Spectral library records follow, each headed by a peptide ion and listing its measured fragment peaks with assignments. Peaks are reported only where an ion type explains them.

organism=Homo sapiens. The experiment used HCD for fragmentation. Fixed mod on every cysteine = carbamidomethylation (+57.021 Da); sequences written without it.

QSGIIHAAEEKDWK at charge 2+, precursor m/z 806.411
110.072 255 Imm-H
129.103 283 y1-18
130.087 119 y1-17
147.113 189 y1
159.092 192 Imm-W
198.088 67 b2-18
216.099 175 b2
240.135 110 internal EK-18
258.146 114 internal EK
273.120 105 b3
316.165 162 y2-17
333.194 999 y2
368.195 228 b4-18
369.175 237 b4-17
386.206 71 b4
409.184 105 internal HAAE
448.221 183 y3
481.280 148 b5-18
482.267 117 b5-17
557.272 209 y9^2
576.314 212 y4
618.337 119 b6-18
619.325 411 b6-17
631.810 117 b12-17^2
690.361 258 b7-17
705.361 162 y5
761.394 132 b8-17
797.405 275 precursor-18^2
797.901 477 precursor-17^2
834.408 124 y6
890.446 186 b9-17
905.443 258 y7
976.476 419 y8
1018.496 69 b10-18
1019.496 132 b10-17
1095.526 68 y9-18
1113.530 445 y9
1147.567 120 b11-17
1226.607 228 y10
1261.626 116 b12-18
1262.614 284 b12-17
P(correct): 99%